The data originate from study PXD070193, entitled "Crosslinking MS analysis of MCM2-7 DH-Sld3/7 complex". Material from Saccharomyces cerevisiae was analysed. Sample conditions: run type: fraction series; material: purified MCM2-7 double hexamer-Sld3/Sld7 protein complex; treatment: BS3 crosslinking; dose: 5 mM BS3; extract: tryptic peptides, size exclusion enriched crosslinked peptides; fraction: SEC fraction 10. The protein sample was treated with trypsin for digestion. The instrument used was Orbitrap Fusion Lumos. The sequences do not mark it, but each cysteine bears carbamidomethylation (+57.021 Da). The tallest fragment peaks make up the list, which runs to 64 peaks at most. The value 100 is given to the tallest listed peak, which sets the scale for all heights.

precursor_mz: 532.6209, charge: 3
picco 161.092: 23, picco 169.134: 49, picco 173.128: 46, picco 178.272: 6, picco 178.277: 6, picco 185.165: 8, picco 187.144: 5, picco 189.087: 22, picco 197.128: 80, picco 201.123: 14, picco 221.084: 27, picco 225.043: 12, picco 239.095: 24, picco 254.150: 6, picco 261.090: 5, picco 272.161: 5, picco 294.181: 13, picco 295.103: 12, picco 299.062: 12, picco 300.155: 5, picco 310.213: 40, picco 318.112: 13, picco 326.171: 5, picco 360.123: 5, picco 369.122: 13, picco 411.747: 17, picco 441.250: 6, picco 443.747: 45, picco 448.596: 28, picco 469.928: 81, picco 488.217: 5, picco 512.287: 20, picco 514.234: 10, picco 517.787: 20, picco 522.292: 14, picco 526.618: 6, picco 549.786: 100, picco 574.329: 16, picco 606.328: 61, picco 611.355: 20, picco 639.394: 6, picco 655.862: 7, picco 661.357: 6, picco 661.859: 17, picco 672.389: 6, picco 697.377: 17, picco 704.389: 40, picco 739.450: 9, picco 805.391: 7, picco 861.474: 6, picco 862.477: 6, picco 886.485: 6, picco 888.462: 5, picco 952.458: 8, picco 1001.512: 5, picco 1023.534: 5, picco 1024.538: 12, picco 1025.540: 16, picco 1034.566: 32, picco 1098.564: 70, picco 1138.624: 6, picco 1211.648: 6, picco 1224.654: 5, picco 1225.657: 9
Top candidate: STPVIPDM[Oxidation]KVAFFK
Conf.: 99%
Mods: oxidation on M8
Formula: C75H118N16O20S
Theoretical neutral mass: 1594.8429 Da
Precursor error: -1.3 ppm
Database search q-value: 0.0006
Source protein: DNA replication licensing factor MCM4 (MCM4, P30665)
Position in protein: 335-348
Precursor neutral mass: 1594.841 Da
Residues the ladder does not order: S1-T2, F13-K14
Interpreted peaks: 161.092 (a2), 189.087 (b2), 294.181 (y2), 310.213 (internal PVI), 326.171 (internal IPD), 360.123 (internal PDM[Oxidation]), 411.747 (y7-CH4SO 2+), 441.250 (y3), 443.747 (y7 2+), 469.928 (y12 3+), 488.217 (internal PDM[Oxidation]K), 512.287 (y4), 517.787 (y9-CH4SO 2+), 522.292 (internal PVIPD), 526.618 (precursor-H2O 3+), 549.786 (y9 2+), 574.329 (y10-CH4SO 2+), 606.328 (y10 2+), 611.355 (y5), 655.862 (y11 2+), 672.389 (y12-CH4SO 2+), 704.389 (y12 2+), 739.450 (y6), 886.485 (y7), 1001.512 (y8), 1034.566 (y9-CH4SO), 1098.564 (y9), 1211.648 (y10)